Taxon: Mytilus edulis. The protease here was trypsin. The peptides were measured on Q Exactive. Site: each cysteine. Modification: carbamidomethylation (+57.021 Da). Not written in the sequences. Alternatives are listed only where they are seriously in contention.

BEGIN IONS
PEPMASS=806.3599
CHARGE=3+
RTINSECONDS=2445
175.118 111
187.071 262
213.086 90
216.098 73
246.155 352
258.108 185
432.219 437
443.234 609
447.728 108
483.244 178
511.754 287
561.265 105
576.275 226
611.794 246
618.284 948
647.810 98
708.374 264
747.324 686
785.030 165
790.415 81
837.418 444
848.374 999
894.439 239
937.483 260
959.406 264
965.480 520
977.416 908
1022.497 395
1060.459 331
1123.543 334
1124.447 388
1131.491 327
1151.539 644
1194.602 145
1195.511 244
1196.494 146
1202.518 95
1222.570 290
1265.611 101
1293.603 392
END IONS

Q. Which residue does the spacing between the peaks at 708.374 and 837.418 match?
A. That is a gap of 129.044, so it matches glutamate (E) (residue mass 129.043).

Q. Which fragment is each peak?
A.
| m/z | ion |
|---|---|
| 175.118 | y1+ |
| 187.071 | int. EG |
| 216.098 | b2+ |
| 246.155 | y2+ |
| 258.108 | int. AEG |
| 432.219 | y4+ |
| 443.234 | b4+ |
| 447.728 | b9++ |
| 483.244 | b10++ |
| 511.754 | b11++ |
| 561.265 | y5+ |
| 576.275 | b12++ |
| 611.794 | b13++ |
| 618.284 | y6+ |
| 708.374 | b7+ |
| 747.324 | y7+ |
| 785.030 | precursor-CH4SO+++ |
| 837.418 | b8+ |
| 848.374 | y8+ |
| 894.439 | b9+ |
| 937.483 | a10+ |
| 959.406 | y9-H2O+ |
| 965.480 | b10+ |
| 977.416 | y9+ |
| 1022.497 | b11+ |
| 1123.543 | a12+ |
| 1124.447 | y10+ |
| 1131.491 | y11-CH4SO+ |
| 1151.539 | b12+ |
| 1202.518 | y12-CH4SO+ |
| 1222.570 | b13+ |
| 1293.603 | b14+ |

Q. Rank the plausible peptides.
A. TNARPPAEGAGEAAM[Oxidation]ETEGEGEAR
P(correct): 0.99

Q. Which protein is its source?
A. Proteasome subunit alpha type (MEDL_52999, A0A8S3UDK6), residues 242 to 265; number of other genes with the same peptide: 1.